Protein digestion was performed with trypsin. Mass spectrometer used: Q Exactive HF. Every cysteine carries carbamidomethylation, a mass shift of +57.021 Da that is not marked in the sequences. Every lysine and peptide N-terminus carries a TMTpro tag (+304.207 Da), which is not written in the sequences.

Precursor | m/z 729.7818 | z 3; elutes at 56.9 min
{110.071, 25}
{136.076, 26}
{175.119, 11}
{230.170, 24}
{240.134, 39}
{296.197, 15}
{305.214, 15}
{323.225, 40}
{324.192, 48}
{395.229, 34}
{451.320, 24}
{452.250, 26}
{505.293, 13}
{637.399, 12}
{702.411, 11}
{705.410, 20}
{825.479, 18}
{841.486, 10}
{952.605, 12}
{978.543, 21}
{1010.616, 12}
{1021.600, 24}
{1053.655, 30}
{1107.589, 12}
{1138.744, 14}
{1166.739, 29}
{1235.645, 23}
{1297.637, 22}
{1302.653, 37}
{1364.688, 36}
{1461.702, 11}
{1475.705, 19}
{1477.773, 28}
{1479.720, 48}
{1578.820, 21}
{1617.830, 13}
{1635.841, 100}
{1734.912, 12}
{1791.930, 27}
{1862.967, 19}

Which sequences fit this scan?
KSQTLPVSTWK
Chance of being right: 99%

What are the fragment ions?
451.32,y1
637.40,y2
825.48,y4
1021.60,y6
952.61,b3
1053.66,b4
1166.74,b5
1138.74,a5
305.21,tag ion

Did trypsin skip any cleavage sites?
Total missed: 1 (after K1).